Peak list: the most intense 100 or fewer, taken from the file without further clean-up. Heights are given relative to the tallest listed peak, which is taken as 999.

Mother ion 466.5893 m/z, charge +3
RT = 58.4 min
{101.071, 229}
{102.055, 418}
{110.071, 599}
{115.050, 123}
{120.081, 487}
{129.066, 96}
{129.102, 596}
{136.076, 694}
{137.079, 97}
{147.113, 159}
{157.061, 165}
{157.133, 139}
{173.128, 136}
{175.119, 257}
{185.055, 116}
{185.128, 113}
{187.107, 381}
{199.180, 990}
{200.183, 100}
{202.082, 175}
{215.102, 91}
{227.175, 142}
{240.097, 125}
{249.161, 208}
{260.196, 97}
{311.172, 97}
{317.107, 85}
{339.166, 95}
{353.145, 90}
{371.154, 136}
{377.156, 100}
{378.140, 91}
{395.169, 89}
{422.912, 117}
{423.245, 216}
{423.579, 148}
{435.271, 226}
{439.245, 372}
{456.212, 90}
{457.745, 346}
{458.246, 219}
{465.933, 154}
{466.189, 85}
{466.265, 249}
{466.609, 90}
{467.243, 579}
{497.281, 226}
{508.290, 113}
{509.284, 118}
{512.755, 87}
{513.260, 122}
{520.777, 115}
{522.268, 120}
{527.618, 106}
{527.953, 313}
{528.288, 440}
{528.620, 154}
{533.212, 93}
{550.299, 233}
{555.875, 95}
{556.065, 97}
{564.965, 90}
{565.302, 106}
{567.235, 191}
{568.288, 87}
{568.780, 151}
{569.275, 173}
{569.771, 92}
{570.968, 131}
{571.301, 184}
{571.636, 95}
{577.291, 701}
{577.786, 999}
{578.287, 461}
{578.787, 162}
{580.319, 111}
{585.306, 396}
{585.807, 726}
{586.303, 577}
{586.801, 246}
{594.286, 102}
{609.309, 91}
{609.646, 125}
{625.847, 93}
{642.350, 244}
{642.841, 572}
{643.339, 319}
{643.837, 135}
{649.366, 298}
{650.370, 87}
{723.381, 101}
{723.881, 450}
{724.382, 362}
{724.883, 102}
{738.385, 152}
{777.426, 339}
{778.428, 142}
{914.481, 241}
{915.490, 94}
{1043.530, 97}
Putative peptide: LIQEHQVDFLR (near certain)
Mods: none; Chemical formula: C63H100N18O18; Calculated monoisotopic mass: 1396.7463 Da; Intensity explained: 42%; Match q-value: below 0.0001; Order not fixed by the main ion series: F9-L10
Explained peaks:
  101.071 imm Q
  102.055 imm E
  110.071 imm H
  120.081 imm F
  175.119 y1
  199.180 a2
  200.183 a2 isotope
  227.175 b2
  311.172 b5++
  377.156 internal QEH-H2O
  395.169 internal QEH
  435.271 y3
  457.745 y7++
  458.246 y7++ isotope
  513.260 y8-H2O++
  522.268 y8++
  550.299 y4
  577.291 y9-H2O++
  577.786 y9-NH3++
  578.287 y9-NH3++ isotope
  578.787 y9-NH3++ 2nd isotope
  642.841 y10++
  643.339 y10++ isotope
  643.837 y10++ 2nd isotope
  649.366 y5
  650.370 y5 isotope
  777.426 y6
  778.428 y6 isotope
  914.481 y7
  915.490 y7 isotope
  1043.530 y8

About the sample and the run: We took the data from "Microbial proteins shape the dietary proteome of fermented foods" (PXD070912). Proteolytic enzyme: trypsin. The peptide ions were fragmented by HCD; the mass spectrometer was Orbitrap Exploris 480.